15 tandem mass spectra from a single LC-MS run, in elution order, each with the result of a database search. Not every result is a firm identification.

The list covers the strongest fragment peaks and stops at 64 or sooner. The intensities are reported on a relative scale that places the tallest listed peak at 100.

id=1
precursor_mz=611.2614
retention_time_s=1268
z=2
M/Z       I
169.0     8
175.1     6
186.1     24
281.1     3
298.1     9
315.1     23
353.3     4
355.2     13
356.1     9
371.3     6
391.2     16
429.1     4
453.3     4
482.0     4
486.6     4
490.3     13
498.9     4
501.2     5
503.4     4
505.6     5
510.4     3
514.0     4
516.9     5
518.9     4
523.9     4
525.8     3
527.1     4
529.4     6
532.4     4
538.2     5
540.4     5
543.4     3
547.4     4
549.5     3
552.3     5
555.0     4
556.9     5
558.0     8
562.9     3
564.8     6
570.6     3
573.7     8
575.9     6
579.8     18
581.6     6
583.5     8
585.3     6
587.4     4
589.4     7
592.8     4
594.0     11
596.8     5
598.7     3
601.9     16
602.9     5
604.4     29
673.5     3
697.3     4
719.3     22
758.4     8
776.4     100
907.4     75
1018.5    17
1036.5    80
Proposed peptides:
- GQEMGN(deam)NVSER: 90%
- GQEMGNN(deam)VSER: 5%
These differ only in where the modification sits.
Error: -0.8 ppm
Peak annotations, assuming the first:
776.4,y7
1036.5,y9
907.4,y8
604.4,y5
186.1,b2
315.1,b3
719.3,y6
1018.5,y9-18
391.2,y3
490.3,y4
298.1,b3-17
169.0,b2-17
758.4,y7-18
175.1,y1
503.4,b5
429.1,b4-17

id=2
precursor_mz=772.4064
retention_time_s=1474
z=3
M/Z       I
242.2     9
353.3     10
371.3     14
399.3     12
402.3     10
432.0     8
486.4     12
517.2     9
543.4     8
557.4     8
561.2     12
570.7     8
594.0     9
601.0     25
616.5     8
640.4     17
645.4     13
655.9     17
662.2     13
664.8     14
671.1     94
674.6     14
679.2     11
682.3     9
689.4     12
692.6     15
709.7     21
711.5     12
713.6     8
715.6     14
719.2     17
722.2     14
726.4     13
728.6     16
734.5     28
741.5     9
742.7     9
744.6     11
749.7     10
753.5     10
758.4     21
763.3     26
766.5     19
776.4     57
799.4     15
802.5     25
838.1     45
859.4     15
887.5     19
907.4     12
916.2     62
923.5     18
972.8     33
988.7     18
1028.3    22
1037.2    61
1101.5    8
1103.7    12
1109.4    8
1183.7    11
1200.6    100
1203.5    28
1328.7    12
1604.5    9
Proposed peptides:
- LKELGVASSTQPDQSQKDLNR isolated at M+1: 99%
Peak annotations:
1200.6,y10
916.2,y17(2+)
1037.2,y19(2+)
838.1,y15(2+)
972.8,y18(2+)
734.5,y20(3+)
601.0,y10(2+)
802.5,y14(2+)
887.5,y16(2+)
766.5,precursor-18(3+)
988.7,y8
640.4,b6
715.6,y12(2+)
664.8,y11(2+)
371.3,b3
645.4,y5
1328.7,y11
711.5,b7
1103.7,y9
353.3,b3-18
402.3,y3
242.2,b2
517.2,y4
1101.5,y20(2+)

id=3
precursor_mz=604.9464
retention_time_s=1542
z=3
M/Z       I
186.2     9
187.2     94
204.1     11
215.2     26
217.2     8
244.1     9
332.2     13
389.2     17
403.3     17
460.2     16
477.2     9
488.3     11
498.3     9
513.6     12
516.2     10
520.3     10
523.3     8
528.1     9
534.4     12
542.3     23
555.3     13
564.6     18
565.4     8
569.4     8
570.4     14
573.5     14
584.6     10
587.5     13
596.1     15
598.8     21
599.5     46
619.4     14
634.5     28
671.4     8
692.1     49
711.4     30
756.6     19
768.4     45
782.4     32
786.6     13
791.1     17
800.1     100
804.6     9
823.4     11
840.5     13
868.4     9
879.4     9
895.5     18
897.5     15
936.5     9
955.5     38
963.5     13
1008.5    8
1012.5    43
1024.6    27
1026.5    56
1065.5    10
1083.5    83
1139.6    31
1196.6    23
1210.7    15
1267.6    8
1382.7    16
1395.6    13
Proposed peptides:
- TLSEDALADEPH(cam)SADGK: 45%
- TLSEDALADEPHSAD(cam)GK: 25%
These differ only in where the modification sits.
Peak annotations, assuming the first:
800.1,y15(2+)
187.2,a2
1083.5,y10
692.1,y13(2+)
768.4,y7
1012.5,y9
634.5,y12(2+)
215.2,b2
1196.6,y11
542.3,y10(2+)
598.8,y11(2+)
756.6,y14(2+)
403.3,a4
460.2,y5-17
1382.7,y13
897.5,y8
204.1,y2
1065.5,y10-18
477.2,y5
186.2,y2-18
879.4,y8-18
671.4,y6
1267.6,y12
523.3,b10(2+)

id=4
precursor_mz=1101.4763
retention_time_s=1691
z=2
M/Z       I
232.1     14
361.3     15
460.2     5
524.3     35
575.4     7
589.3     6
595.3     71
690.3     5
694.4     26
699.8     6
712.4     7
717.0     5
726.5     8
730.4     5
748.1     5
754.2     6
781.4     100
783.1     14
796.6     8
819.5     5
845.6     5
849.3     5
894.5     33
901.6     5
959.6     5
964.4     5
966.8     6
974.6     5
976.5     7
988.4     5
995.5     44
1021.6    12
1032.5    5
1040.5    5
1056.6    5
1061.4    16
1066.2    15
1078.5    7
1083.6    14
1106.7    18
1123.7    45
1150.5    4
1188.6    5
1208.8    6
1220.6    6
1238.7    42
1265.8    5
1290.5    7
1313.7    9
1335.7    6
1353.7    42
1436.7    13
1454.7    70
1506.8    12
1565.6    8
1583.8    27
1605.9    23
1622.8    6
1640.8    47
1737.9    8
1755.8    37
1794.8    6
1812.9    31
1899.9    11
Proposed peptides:
- ASGSSGN(deam)GETDDQTLSVAYEGR: 95%
Error: +1.1 ppm
Peak annotations:
781.4,y7
595.3,y5
1454.7,y13
1640.8,y15
1123.7,y10
995.5,y9
1238.7,y11
1353.7,y12
1755.8,y16
524.3,y4
894.5,y8
1812.9,y17
1583.8,y14
694.4,y6
1106.7,y10-17
1061.4,b12-18
361.3,y3
1066.2,y21(2+)
232.1,y2
1436.7,y13-18
1899.9,y18
1737.9,y16-18
1290.5,b14-18
1220.6,y11-18
1794.8,y17-18
1335.7,y12-18
1622.8,y15-18
849.3,b10
730.4,b9-18
964.4,b11

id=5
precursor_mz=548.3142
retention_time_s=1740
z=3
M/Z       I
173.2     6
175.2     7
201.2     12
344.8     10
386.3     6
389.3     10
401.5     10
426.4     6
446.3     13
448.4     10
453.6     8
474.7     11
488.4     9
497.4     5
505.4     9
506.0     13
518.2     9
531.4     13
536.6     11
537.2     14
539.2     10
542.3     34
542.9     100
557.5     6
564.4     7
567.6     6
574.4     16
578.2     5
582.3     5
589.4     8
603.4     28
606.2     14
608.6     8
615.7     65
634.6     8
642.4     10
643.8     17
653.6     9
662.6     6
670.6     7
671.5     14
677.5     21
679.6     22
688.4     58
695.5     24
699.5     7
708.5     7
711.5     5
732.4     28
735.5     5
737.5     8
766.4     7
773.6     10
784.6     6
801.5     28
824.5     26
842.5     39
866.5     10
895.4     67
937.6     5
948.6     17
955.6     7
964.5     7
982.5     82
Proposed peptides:
- EGVKPALFINKVD(cam)R: 65%
- EGVKPALFINK(cam)VDR: 10%
These differ only in where the modification sits.
Peak annotations, assuming the first:
615.7,y10(2+)
688.4,y5
842.5,b8
542.3,precursor-18(3+)
801.5,y6
824.5,b8-18
695.5,b7
679.6,y11(2+)
677.5,b7-18
948.6,y7
574.4,y4
531.4,y8(2+)
446.3,y3
474.7,y7(2+)
401.5,y6(2+)
344.8,y5(2+)
505.4,y13(3+)
453.6,y11(3+)
955.6,b9
175.2,y1
564.4,b6-18
386.3,a4
784.6,y6-17
582.3,b6
937.6,b9-18

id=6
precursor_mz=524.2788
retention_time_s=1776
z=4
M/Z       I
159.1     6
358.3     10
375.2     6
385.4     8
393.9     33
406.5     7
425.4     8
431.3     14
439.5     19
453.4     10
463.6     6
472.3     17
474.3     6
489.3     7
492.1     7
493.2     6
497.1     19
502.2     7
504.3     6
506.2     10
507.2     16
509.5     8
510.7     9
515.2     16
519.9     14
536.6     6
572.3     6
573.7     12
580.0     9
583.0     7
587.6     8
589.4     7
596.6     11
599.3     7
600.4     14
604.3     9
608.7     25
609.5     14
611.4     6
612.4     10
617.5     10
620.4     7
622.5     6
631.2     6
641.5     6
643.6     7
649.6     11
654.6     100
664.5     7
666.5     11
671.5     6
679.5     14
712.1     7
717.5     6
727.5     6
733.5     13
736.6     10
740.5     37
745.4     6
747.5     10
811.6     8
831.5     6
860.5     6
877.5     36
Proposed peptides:
- VRELLEHPAFDWKNPNK isolated at M+1: 99%
Peak annotations:
654.6,b11(2+)
740.5,b6
877.5,b7
393.9,y6(2+)
608.7,y10(2+)
439.5,b7(2+)
472.3,y4
519.9,precursor-18(4+)
600.4,y5
747.5,b12(2+)
358.3,y3
385.4,b3
811.6,b13(2+)
159.1,imm W
611.4,b5

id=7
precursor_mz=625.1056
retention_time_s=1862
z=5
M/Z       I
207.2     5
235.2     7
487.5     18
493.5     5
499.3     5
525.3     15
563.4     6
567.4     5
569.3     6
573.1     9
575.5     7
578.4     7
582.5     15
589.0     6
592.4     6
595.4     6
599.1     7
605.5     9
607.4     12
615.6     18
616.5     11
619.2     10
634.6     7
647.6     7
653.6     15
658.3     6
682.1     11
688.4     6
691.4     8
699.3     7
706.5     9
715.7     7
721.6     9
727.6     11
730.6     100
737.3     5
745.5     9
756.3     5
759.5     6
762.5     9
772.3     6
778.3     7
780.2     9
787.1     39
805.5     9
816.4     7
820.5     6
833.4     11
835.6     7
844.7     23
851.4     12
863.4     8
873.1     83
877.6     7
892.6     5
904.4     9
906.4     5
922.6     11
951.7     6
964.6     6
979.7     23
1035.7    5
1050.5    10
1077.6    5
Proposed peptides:
- AYVEEDGSAQLGGVGDLPSERVEALEHHR isolated at M+1: 99%
Peak annotations:
730.6,y12(2+)
873.1,y15(2+)
787.1,y13(2+)
979.7,y18(2+)
844.7,y14(2+)
615.6,y16(3+)
582.5,y15(3+) or b11(2+)
653.6,y18(3+)
851.4,b8
833.4,b8-18
922.6,y16(2+) or b9
682.1,y11(2+)
1050.5,b10
745.5,y6-17
762.5,y6
805.5,y23(3+)
904.4,b9-18
578.4,y4
235.2,b2
592.4,b5
207.2,a2

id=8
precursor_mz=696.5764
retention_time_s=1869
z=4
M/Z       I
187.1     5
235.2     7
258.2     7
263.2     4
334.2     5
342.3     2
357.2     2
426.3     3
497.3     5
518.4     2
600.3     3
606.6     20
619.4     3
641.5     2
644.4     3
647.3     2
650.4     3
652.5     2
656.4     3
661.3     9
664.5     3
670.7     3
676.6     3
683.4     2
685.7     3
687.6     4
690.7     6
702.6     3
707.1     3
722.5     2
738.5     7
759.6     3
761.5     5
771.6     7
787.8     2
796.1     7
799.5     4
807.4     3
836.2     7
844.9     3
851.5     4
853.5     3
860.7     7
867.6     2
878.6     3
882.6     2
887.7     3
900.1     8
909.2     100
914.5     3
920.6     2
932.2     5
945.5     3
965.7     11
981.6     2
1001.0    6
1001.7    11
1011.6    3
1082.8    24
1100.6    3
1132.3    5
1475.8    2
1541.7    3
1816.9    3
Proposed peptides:
- GEAVYVYAIPEDGYEDRHAELEEK isolated at M+1: 99%
Peak annotations:
909.2,y15(2+)
1082.8,y18(2+)
606.6,y15(3+)
965.7,y16(2+)
796.1,y13(2+)
738.5,y12(2+)
1001.0,y17(2+)
1132.3,y19(2+)
187.1,b2
619.4,b6
1011.6,y8
853.5,b8
1816.9,y15
357.2,b4
647.3,y5
518.4,y4
1475.8,y12

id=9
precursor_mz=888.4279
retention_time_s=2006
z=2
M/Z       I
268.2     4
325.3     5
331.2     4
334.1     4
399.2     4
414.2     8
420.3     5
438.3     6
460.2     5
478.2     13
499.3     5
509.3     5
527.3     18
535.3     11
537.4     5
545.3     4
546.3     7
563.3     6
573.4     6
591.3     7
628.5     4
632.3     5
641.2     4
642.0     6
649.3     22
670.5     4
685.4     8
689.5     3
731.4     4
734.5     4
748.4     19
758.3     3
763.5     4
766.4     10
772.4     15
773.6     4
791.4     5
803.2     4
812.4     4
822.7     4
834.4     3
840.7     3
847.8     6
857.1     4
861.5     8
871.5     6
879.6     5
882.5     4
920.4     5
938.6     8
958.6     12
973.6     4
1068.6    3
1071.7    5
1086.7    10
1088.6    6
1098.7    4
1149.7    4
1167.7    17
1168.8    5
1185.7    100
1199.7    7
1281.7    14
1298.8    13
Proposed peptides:
- GSDAM(ox)IPNLLVNN(deam)GDTK: 95%
Error: +0.3 ppm
Peak annotations:
1185.7,y11
649.3,y6
748.4,y7
1167.7,y11-18
1281.7,y12-17
478.2,b5
1298.8,y12
535.3,y5
861.5,y8
591.3,b6
563.3,a6
1088.6,y10
573.4,b6-18
632.3,y6-17
1168.8,y11-18 M+1
460.2,b5-18
420.3,y4
731.4,y7-17
331.2,b4

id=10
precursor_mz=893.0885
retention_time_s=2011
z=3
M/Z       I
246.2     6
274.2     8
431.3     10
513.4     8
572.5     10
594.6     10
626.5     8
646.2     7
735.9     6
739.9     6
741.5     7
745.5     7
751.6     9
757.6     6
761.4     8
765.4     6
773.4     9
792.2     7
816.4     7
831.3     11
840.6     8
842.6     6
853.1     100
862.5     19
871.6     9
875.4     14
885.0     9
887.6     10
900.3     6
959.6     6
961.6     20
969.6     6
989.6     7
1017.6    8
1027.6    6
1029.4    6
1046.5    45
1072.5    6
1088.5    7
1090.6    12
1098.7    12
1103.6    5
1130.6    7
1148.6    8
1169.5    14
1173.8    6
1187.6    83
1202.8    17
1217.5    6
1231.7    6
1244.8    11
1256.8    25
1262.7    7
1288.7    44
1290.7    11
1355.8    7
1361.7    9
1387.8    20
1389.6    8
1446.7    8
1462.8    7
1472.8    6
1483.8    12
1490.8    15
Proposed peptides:
- SWAGSDRDGNPFVTPEVTDE(cam)TLAR: 50%
- SWAGSDRDGNPFVTPEVTD(cam)ETLAR: 20%
These differ only in where the modification sits.
Peak annotations, assuming the first:
1187.6,y10
1046.5,b10
1288.7,y11
1387.8,y12
961.6,y8
862.5,y7
1202.8,y22(2+)
1490.8,b14
875.4,b8
1090.6,y9
1290.7,b12
572.5,b11(2+)
594.6,y10(2+)
1361.7,a13
274.2,b2
1389.6,b13
761.4,y6
816.4,y14(2+)
1472.8,b14-18

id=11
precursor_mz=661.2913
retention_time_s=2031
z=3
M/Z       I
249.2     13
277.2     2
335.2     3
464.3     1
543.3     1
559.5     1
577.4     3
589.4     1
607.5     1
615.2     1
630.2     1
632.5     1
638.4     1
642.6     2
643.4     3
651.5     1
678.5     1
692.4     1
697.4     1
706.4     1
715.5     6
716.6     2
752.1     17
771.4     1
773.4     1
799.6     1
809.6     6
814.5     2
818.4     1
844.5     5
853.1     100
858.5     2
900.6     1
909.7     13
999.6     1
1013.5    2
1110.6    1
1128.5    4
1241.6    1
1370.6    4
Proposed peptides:
- YISDAFRDC(cam)FELEC(cam)R isolated at M+1: 99%
Peak annotations:
853.1,y13(2+)
752.1,y11(2+)
909.7,y14(2+)
249.2,a2
809.6,y12(2+)
335.2,y2
577.4,y4
277.2,b2
1013.5,y7

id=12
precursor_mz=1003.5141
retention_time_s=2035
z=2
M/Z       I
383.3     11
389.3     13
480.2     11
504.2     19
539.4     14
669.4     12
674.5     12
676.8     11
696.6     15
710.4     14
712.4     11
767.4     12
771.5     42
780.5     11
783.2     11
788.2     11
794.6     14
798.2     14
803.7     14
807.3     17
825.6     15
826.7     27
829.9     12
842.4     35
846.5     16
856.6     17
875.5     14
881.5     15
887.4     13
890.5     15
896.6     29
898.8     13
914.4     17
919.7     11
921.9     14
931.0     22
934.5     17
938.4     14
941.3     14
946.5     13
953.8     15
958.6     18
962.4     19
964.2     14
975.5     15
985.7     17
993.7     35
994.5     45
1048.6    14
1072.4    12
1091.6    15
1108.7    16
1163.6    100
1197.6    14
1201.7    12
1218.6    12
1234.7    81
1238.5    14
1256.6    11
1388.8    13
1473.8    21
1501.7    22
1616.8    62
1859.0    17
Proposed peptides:
- MGTAFLDRGVDAPGIDLEK isolated at M+1: 75%
Peak annotations:
1163.6,b11
1234.7,b12
1616.8,b16
994.5,precursor-18(2+)
771.5,y7
842.4,y8
1501.7,b15
1473.8,a15
504.2,y4
1859.0,b18
875.5,b8-17
1048.6,b10
1388.8,b14
389.3,y3
674.5,y6

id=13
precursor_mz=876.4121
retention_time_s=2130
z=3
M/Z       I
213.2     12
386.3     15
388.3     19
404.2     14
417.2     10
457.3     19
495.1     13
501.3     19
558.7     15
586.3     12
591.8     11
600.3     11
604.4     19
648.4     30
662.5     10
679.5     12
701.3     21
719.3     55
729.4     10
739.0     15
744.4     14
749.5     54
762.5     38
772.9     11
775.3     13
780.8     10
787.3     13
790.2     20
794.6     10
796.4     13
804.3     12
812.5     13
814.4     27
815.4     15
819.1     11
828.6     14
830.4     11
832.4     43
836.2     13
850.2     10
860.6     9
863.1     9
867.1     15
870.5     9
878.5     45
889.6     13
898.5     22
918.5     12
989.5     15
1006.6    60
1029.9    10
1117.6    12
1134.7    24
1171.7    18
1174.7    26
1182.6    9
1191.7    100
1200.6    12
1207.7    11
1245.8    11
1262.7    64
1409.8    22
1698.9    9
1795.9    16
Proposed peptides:
- (cam)-SSATAEDLPDSSFAGQQETFLNVR: 30%
Peak annotations:
1191.7,y10
1262.7,y11
1006.6,y8
719.3,b7
749.5,y6
878.5,y7
832.4,b8
648.4,y5
814.4,b8-18
1174.7,y10-17
1134.7,y9
1409.8,y12
898.5,y16(2+)
701.3,b7-18
388.3,y3
501.3,y4
457.3,b5-18
604.4,b6
1795.9,y16
989.5,y8-17
386.3,b4-18
815.4,b8-18 M+1
404.2,b4
889.6,y16-18(2+)
1117.6,y9-17
586.3,b6-18
1245.8,y11-17
850.2,y15(2+)
1698.9,y15
870.5,precursor-18(3+)

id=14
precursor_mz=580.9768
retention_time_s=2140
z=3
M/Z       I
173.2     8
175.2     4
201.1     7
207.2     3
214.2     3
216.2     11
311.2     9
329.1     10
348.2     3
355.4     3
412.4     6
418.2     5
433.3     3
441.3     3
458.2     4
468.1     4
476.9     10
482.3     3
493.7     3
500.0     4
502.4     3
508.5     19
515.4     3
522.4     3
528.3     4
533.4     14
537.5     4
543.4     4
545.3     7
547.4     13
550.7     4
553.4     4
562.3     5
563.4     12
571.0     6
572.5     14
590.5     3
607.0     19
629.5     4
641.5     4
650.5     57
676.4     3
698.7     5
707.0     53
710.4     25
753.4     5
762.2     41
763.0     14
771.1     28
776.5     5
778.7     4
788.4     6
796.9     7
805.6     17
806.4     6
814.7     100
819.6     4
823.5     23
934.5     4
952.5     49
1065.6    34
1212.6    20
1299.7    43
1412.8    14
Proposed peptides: unidentified

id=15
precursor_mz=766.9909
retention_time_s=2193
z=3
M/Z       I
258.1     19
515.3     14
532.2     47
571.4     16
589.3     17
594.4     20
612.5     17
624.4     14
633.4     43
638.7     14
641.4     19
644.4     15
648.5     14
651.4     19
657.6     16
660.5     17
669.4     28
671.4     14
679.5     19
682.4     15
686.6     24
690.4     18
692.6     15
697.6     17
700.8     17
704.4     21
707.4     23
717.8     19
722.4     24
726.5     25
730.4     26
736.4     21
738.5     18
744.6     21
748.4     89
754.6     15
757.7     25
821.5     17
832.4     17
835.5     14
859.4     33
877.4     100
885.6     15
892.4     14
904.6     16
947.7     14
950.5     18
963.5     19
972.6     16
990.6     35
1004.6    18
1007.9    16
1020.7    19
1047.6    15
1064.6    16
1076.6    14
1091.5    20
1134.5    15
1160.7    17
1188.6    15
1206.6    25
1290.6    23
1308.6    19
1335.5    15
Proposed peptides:
- GYGYEVYMEDTIEDTPEMR isolated at M+1: 99%
Peak annotations:
877.4,y7
748.4,y6
532.2,y4
633.4,y5
990.6,y8
859.4,y7-18
669.4,b6
1206.6,y10
1290.6,b11-18
1091.5,y9
963.5,b8
1308.6,b11
651.4,b6-18
832.4,b7
1335.5,y11

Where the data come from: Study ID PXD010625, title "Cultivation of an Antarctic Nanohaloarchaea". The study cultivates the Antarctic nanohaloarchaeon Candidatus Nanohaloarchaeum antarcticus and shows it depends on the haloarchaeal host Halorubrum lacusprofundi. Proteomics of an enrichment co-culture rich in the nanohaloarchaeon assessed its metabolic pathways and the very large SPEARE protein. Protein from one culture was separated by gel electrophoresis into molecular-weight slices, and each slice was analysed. The sample: run type: fraction series; organism: Candidatus Nanohaloarchaeum antarcticus with Halorubrum lacusprofundi (enrichment co-culture); material: cells (whole cell protein extract); extract: SDS-PAGE gel slice, in-gel trypsin digest; fraction: gel slice 95-175 kDa. The proteins had been digested by trypsin. The spectra were recorded on Orbitrap Fusion Lumos. MS2 resolution: low (0.5 m/z tolerance).